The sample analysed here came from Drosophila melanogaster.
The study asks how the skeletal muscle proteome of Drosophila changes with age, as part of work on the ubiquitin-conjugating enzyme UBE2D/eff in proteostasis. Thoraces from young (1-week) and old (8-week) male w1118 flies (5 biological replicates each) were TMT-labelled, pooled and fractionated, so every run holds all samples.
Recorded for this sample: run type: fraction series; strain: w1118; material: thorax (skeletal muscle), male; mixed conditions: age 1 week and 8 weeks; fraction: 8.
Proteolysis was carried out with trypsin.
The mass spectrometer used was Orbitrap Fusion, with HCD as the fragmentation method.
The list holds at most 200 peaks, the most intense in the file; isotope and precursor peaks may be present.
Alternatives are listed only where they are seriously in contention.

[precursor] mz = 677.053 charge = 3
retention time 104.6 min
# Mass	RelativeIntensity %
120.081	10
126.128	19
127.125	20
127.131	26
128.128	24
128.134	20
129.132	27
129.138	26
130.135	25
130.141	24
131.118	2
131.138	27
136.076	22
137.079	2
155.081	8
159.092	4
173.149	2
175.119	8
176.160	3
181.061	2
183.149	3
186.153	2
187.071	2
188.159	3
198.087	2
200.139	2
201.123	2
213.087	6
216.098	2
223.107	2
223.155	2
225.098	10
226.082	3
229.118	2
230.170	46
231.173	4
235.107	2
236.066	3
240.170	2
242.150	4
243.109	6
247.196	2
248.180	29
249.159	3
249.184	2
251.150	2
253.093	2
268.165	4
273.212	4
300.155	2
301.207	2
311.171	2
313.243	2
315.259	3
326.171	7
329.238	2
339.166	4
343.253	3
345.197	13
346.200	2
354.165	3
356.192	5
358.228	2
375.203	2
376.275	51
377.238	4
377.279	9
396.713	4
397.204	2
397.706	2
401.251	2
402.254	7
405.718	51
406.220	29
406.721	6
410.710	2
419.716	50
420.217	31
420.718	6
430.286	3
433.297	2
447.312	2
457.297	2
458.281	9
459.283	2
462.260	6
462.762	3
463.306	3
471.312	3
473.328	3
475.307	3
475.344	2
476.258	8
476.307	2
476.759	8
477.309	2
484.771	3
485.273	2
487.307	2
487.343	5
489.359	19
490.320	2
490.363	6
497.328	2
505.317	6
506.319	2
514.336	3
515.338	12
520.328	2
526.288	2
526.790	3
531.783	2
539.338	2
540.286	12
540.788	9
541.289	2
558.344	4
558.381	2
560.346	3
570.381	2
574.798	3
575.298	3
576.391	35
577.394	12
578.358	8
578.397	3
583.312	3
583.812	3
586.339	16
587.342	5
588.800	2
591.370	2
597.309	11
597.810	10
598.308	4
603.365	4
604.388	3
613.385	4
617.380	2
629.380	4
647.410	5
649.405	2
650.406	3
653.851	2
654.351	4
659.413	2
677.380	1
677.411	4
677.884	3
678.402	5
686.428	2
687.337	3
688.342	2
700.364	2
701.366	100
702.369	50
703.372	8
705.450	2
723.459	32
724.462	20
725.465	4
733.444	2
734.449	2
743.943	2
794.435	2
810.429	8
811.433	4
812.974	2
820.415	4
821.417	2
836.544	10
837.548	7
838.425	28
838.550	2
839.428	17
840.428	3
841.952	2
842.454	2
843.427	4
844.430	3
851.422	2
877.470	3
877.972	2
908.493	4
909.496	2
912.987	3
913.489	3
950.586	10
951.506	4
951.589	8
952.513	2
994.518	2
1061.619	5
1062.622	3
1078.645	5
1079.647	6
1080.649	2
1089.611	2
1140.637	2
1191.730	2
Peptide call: [TMT6plex]-DLQDHIQNLFSLK[TMT6plex] [0.99]
PTMs: a TMT 6/10/11-plex tag on the N-terminus and a TMT 6/10/11-plex tag on K13; Share of listed intensity explained: 68%; Backbone bonds with an ion: 12 of 12; Protein match: Coilin (coil, A1Z7A8); Residues: 34-46; Neutral mass: 2028.137 Da; Order not shown by the fragments: none
Fragment matches: 376.275 y1, 489.359 y2, 576.391 y3, 723.459 y4, 836.544 y5, 950.586 y6, 1078.645 y7, 1191.730 y8, 345.197 b1, 458.281 b2, 586.339 b3, 701.366 b4, 838.425 b5, 419.716 b5++, 951.506 b6, 476.258 b6++, 540.286 b7++, 597.309 b8++, 653.851 b9++, 558.381 y3-H2O, 705.450 y4-H2O, 1061.619 y7-NH3, 820.415 b5-H2O, 410.710 b5-H2O++, 588.800 b8-NH3++, 430.286 a2, 558.344 a3, 810.429 a5, 201.123 SL internal, 223.155 HI-CO internal, 225.098 DH-CO internal, 235.107 FS internal, 242.150 LQ internal, 243.109 QN internal, 251.150 HI internal, 253.093 DH internal, 356.192 IQN internal, 375.203 NLF internal, 120.081 F immonium, 230.170 intact tag, 126.128 reporter ion, 127.125 reporter ion, 127.131 reporter ion, 128.128 reporter ion, 128.134 reporter ion, 129.132 reporter ion, 129.138 reporter ion, 130.135 reporter ion, 130.141 reporter ion, 131.138 reporter ion, 231.173 intact tag isotope, 346.200 b1 isotope, 377.279 y1 isotope, 420.217 b5++ isotope, 420.718 b5++ 2nd isotope, 459.283 b2 isotope, 476.759 b6++ isotope, 490.363 y2 isotope, 540.788 b7++ isotope, 541.289 b7++ 2nd isotope, 577.394 y3 isotope, 578.397 y3 2nd isotope, 587.342 b3 isotope, 597.810 b8++ isotope, 598.308 b8++ 2nd isotope, 702.369 b4 isotope, 703.372 b4 2nd isotope, 724.462 y4 isotope, 725.465 y4 2nd isotope, 811.433 a5 isotope, 821.417 b5-H2O isotope, 837.548 y5 isotope, 838.550 y5 2nd isotope, 839.428 b5 isotope, 840.428 b5 2nd isotope, 951.589 y6 isotope, 952.513 b6 isotope, 1062.622 y7-NH3 isotope, 1079.647 y7 isotope, 1080.649 y7 2nd isotope